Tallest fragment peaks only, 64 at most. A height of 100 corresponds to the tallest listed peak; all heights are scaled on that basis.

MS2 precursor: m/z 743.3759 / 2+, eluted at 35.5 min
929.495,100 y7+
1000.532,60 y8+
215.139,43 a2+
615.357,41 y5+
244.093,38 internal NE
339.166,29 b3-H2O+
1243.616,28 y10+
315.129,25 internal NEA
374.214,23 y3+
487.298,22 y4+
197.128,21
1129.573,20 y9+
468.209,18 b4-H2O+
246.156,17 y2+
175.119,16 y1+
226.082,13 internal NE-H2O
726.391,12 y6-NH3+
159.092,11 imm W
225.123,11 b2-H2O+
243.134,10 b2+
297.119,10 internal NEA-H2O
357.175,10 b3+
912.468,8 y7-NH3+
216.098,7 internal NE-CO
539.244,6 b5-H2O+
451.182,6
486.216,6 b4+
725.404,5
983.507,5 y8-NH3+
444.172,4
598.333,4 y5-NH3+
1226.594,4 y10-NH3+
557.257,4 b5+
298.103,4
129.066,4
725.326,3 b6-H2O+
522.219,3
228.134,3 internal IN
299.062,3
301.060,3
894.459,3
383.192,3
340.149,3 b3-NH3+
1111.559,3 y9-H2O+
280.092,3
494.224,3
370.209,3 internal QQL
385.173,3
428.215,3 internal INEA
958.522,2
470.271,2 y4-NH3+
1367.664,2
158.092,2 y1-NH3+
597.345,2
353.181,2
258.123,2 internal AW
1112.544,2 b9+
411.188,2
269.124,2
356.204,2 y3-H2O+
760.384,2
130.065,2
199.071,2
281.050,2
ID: EINEAWQQLQAR
Certainty: firm, 99%
Elemental formula: C64H100N20O21
Calculated monoisotopic mass: 1484.7372 Da
Precursor mass error: +0.0 ppm
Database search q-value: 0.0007
Neutral mass: 1484.737 Da

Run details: Peptides were produced with trypsin as the protease. Mass spectrometer used: Orbitrap Fusion.